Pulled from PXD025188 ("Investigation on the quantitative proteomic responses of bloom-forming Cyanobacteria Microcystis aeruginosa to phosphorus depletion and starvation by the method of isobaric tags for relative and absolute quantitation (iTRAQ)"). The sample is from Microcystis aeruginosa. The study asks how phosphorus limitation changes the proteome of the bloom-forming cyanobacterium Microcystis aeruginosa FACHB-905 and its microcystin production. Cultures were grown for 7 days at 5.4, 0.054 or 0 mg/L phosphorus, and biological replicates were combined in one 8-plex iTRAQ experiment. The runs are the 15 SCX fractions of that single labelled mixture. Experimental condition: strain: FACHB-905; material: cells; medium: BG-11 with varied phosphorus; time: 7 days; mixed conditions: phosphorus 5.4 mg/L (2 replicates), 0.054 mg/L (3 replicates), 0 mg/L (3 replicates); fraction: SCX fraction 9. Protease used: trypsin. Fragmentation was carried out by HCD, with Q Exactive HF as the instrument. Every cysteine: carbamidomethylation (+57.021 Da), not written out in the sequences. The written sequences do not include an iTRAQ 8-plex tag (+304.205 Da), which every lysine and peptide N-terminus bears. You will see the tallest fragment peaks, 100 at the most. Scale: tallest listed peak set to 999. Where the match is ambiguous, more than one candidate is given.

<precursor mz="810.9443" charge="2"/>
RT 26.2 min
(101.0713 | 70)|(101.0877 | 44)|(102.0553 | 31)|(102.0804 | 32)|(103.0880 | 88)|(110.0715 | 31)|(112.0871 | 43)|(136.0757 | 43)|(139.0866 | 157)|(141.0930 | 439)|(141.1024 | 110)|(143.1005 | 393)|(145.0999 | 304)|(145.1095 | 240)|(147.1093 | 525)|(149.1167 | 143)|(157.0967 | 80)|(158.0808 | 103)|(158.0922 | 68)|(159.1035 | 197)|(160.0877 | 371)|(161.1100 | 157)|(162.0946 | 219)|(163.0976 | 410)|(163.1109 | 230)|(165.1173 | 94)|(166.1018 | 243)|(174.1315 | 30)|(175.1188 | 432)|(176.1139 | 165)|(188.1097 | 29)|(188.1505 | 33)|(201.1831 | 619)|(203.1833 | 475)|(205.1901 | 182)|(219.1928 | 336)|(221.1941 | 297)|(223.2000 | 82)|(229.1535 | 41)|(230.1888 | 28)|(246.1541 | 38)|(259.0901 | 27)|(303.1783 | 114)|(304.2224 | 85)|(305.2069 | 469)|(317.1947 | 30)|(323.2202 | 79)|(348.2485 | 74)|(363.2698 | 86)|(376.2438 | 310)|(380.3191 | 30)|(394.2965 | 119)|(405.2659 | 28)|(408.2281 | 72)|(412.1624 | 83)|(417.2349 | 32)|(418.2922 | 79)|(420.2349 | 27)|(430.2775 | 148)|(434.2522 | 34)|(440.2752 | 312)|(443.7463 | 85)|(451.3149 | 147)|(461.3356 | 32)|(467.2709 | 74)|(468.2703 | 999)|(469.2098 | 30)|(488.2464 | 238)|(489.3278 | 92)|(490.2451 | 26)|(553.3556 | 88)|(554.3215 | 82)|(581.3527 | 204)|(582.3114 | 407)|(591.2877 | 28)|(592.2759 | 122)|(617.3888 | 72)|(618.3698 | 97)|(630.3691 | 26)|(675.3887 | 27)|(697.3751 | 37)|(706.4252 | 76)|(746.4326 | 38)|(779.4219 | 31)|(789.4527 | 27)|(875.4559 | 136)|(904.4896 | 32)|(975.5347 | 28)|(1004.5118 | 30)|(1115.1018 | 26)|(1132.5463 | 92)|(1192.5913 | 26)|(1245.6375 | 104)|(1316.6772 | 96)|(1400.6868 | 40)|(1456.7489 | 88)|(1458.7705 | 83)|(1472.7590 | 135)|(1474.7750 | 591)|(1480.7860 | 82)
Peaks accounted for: y1 (175.12), y2 (246.15), y3 (317.19), y4 (430.28), y9 (875.46), y10 (1004.51), y11 (1132.55), y12 (1245.64), b1 (376.24), b2 (489.33), b3 (617.39), b4 (746.43), b6 (904.49), b7 (975.53), y1-NH3 (158.09), a1 (348.25), a2 (461.34), imm(Q) (101.07), imm(E) (102.06), imm(R-NH3) (112.09)
Likeliest peptide: ALQESAASELAAR (probable)
Calculated monoisotopic mass: 1619.8786 Da; Precursor error: -2.8 ppm; Matched intensity: 13%; Source protein: ATP synthase gamma chain (atpG, B0JWV2); Residues: 259-271; Protein's organism: Microcystis aeruginosa; Stretches of unproven order: S5-A6, S8-E9